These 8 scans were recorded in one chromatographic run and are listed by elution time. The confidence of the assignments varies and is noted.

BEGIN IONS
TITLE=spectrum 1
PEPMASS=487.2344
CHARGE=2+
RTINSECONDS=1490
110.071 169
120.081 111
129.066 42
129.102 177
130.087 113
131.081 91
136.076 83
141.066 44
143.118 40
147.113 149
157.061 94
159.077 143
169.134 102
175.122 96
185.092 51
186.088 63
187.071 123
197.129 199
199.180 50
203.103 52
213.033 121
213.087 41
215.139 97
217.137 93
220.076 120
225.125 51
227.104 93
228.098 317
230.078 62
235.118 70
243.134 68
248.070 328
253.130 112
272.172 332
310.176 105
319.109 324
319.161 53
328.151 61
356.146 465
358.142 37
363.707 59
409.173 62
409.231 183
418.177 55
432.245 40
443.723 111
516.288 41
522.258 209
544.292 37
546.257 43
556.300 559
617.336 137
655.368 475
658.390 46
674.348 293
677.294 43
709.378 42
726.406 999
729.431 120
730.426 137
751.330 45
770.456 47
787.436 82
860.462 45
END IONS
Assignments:
* 110.071 = H immonium
* 120.081 = F immonium
* 175.122 = y1
* 220.076 = a2
* 235.118 = internal HP
* 248.070 = b2
* 272.172 = y2
* 319.109 = b3
* 363.707 = y6(2+)
* 409.231 = y3
* 418.177 = b4
* 443.723 = y7(2+)
* 556.300 = y4
* 655.368 = y5
* 709.378 = y6-17
* 726.406 = y6
Possible identities:
#1 SC[+57.0215]AVFHPR (0.90)

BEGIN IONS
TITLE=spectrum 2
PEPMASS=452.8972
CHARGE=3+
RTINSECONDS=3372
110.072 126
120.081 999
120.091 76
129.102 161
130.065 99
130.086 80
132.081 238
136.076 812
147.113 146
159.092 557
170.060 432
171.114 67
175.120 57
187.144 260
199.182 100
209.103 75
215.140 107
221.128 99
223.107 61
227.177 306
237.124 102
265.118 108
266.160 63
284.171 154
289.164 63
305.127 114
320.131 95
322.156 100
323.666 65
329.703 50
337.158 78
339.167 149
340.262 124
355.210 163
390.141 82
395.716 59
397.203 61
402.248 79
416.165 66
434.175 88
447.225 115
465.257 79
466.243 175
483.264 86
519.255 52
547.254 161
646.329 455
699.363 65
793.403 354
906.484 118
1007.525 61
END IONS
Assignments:
* 110.072 = H immonium
* 120.081 = F immonium
* 129.102 = y1-18
* 130.086 = y1-17
* 136.076 = Y immonium
* 147.113 = y1
* 159.092 = W immonium
* 187.144 = internal TL-28
* 209.103 = internal AH
* 215.140 = internal TL
* 237.124 = internal YT-28
* 265.118 = internal YT
* 266.160 = y2-18
* 284.171 = y2
* 322.156 = a2
* 323.666 = y5(2+)
* 355.210 = y3
* 397.203 = y6(2+)
* 447.225 = prec-17(3+)
* 465.257 = y4-18
* 466.243 = y4-17
* 483.264 = y4
* 646.329 = y5
* 793.403 = y6
* 906.484 = y7
* 1007.525 = y8
Possible identities:
#1 WYTLFYQAHK (0.99)

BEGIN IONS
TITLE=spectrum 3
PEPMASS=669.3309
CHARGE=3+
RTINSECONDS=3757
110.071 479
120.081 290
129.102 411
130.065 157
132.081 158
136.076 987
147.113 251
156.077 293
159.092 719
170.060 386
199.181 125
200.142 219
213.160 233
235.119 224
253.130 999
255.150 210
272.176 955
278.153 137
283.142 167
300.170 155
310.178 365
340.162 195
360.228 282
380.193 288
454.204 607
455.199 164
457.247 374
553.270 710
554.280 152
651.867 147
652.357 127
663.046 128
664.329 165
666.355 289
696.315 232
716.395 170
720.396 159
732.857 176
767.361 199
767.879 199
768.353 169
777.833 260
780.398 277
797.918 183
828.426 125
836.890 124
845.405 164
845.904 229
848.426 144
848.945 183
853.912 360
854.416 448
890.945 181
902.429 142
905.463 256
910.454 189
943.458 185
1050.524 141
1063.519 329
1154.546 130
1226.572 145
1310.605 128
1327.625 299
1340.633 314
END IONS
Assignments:
* 110.071 = H immonium
* 136.076 = Y immonium
* 156.077 = y1
* 159.092 = W immonium
* 213.160 = internal LV
* 235.119 = y2-18
* 253.130 = y2
* 272.176 = a2
* 300.170 = b2
* 340.162 = y3
* 380.193 = internal LEH
* 454.204 = y4
* 553.270 = y5
* 666.355 = y6
* 732.857 = y13(2+)
* 767.879 = b13-18(2+)
* 780.398 = y7
* 845.405 = y15-17(2+)
* 845.904 = y15-17(2+) M+1
* 853.912 = y15(2+)
* 854.416 = y15(2+) M+1
* 905.463 = b7
* 910.454 = y16(2+)
* 943.458 = y8
* 1063.519 = b9
* 1226.572 = b10
* 1310.605 = y12-17
* 1327.625 = y12
* 1340.633 = b11
Possible identities:
#1 WILEHPESAYNLVNSPH (0.99)

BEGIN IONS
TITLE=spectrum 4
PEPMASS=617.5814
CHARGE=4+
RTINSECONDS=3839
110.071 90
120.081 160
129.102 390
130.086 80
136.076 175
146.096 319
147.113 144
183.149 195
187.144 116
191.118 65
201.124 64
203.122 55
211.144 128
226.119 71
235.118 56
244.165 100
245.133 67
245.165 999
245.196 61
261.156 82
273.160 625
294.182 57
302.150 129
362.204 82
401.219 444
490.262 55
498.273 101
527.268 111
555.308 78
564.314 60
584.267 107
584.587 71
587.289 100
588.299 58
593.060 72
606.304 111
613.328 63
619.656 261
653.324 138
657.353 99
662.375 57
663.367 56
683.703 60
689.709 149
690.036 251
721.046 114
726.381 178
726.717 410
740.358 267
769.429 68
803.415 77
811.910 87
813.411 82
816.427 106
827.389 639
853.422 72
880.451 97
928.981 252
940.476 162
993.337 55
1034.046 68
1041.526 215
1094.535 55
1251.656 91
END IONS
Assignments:
* 110.071 = H immonium
* 120.081 = F immonium
* 129.102 = y1-18
* 130.086 = y1-17
* 136.076 = Y immonium
* 147.113 = y1
* 183.149 = internal PL-28
* 201.124 = internal LS
* 211.144 = internal PL
* 226.119 = internal QP
* 235.118 = internal PH
* 245.165 = a2
* 261.156 = y2
* 273.160 = b2
* 362.204 = y3
* 401.219 = b3
* 490.262 = y4
* 498.273 = b4
* 606.304 = internal PHENK
* 613.328 = prec-17(4+)
* 619.656 = y16(3+)
* 653.324 = y5
* 657.353 = b11(2+)
* 689.709 = y18(3+)
* 740.358 = y6
* 803.415 = y14-17(2+)
* 827.389 = y7
* 880.451 = y15(2+)
* 928.981 = y16(2+)
* 940.476 = y8
* 1034.046 = y18(2+)
* 1041.526 = y9
* 1251.656 = y11
Possible identities:
#1 [+26.0157]-VFQPLPHENKPLTLSSYQTNK (0.85)
#2 anything else (0.15)

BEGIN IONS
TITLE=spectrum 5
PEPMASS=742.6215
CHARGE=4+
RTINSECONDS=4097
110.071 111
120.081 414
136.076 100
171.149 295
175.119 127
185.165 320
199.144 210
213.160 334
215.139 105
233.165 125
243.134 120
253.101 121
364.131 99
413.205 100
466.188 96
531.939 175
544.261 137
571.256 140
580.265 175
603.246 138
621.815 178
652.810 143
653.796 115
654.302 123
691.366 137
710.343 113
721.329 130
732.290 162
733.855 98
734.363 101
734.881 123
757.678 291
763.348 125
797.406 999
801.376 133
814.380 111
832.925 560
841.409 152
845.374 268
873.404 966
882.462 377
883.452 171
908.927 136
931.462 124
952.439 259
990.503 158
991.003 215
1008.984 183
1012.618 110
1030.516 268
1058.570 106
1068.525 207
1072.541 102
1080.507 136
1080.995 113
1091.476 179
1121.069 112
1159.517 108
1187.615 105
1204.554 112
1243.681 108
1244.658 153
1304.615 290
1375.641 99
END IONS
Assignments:
* 110.071 = H immonium
* 136.076 = Y immonium
* 171.149 = a2
* 175.119 = y1
* 199.144 = b2
* 364.131 = internal PYC
* 413.205 = internal PDTV
* 531.939 = y14(3+)
* 544.261 = b5
* 691.366 = y12(2+)
* 710.343 = b7-18
* 797.406 = y14(2+)
* 832.925 = y15(2+)
* 882.462 = y16(2+)
* 931.462 = y8
* 990.503 = y18(2+)
* 991.003 = y18(2+) M+1
* 1068.525 = y9
* 1091.476 = b10
* 1204.554 = b11
Possible identities:
#1 VVETDPSPYCIVAPDTVIHCEGEPIKR (0.90)

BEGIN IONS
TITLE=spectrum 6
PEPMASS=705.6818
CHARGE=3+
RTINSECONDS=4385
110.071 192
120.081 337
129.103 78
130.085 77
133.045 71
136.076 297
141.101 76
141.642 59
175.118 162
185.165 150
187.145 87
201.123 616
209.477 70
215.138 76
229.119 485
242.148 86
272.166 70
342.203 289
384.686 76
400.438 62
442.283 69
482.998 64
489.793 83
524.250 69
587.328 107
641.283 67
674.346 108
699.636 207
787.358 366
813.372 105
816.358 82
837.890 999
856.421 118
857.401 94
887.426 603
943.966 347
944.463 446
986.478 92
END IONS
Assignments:
* 136.076 = Y immonium
* 175.118 = y1
* 187.145 = internal IT-28
* 201.123 = a2
* 215.138 = internal IT
* 229.119 = b2
* 342.203 = b3
* 587.328 = y7
* 787.358 = y16(2+)
* 837.890 = y17(2+)
* 887.426 = y18(2+)
* 943.966 = y19(2+)
* 944.463 = y19(2+) M+1
Possible identities:
#1 DLLVTGAYEITDQSGGAGGLR and a sodium ion in place of a proton (+21.982 Da), position not fixed by the fragments (0.40)
#2 anything else (0.60)

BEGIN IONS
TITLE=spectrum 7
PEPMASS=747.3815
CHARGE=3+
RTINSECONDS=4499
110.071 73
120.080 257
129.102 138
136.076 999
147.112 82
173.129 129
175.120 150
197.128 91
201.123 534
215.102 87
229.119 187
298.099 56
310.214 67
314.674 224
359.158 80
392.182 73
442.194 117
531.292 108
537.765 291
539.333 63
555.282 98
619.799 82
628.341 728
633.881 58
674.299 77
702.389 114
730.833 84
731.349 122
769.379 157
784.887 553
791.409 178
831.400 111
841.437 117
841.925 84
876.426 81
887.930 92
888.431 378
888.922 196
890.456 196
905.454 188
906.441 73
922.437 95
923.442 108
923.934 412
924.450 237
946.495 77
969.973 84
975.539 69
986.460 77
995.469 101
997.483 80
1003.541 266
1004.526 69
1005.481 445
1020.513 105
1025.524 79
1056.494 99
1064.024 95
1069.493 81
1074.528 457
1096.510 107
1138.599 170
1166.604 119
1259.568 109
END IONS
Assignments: nothing assigned
Possible identities: unassigned

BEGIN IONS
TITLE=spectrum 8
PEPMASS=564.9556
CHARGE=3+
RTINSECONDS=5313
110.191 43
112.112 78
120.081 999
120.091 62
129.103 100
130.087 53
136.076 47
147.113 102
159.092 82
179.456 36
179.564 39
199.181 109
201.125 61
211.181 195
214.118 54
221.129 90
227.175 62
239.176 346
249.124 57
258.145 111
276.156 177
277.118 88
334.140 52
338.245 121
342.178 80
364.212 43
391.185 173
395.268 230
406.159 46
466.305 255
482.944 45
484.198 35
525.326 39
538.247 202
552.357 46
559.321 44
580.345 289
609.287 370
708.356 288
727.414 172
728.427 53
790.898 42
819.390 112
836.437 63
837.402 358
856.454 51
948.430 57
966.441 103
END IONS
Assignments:
* 120.081 = F immonium
* 129.103 = y1-18
* 130.087 = y1-17
* 147.113 = y1
* 211.181 = a2
* 239.176 = b2
* 249.124 = internal FE-28
* 258.145 = y2-18
* 276.156 = y2
* 277.118 = internal FE
* 334.140 = internal AFD
* 338.245 = b3
* 342.178 = internal VGAN
* 391.185 = y3
* 395.268 = b4
* 406.159 = internal FEE
* 466.305 = b5
* 538.247 = y4
* 580.345 = b6
* 609.287 = y5
* 708.356 = y6
* 727.414 = b7
* 819.390 = y7-18
* 837.402 = y7
* 856.454 = b8
* 948.430 = y8-18
* 966.441 = y8
Possible identities:
#1 [+26.0157]-VLVGANFEEVAFDEK (0.90)

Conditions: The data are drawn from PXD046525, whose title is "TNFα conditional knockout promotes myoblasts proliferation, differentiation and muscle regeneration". The sample was obtained from Mus musculus. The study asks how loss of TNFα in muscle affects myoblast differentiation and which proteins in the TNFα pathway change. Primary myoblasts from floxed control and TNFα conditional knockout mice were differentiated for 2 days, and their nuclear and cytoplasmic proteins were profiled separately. Sample conditions: material: primary myoblasts; genotype: floxed control (Tnf flox); time: 2 days differentiation; extract: cytoplasmic protein fraction. The protease here was trypsin. MS/MS on Orbitrap Exploris 480, fragmentation by HCD.